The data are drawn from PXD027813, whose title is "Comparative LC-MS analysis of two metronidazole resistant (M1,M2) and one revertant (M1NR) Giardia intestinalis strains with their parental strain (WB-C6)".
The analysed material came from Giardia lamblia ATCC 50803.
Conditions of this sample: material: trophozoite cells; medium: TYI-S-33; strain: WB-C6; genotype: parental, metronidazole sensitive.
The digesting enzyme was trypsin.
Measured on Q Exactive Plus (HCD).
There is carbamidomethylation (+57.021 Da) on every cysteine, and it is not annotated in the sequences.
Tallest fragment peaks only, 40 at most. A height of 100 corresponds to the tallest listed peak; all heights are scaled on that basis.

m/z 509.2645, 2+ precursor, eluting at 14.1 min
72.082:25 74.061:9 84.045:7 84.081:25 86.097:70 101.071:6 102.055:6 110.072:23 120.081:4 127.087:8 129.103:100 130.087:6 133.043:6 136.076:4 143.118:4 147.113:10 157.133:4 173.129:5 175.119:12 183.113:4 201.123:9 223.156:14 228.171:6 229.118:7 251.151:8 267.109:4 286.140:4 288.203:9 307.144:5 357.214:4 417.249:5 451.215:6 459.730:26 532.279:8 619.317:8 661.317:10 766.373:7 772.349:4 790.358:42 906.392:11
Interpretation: VKEEDELR
Confidence: 99%
Elemental formula: C42H72N12O17; Matched intensity: 48%; Cleavages seen: 6 of 7; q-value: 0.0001; From protein: Nucleolar GTP-binding protein 1 (GL50803_0016371, A8BMM8); Location: 350-357; Taxon: Giardia intestinalis; Observed mass: 1016.514 Da
Ions assigned: 86.097 -> L/I immonium, 790.358 -> y6, 459.730 -> y7++, 84.081 -> K-NH3 immonium, 72.082 -> V immonium, 175.119 -> y1, 661.317 -> y5, 288.203 -> y2, 84.045 -> E-H2O immonium, 228.171 -> b2, 102.055 -> E immonium, 451.215 -> y7-NH3++, 417.249 -> y3, 357.214 -> b3, 772.349 -> y6-H2O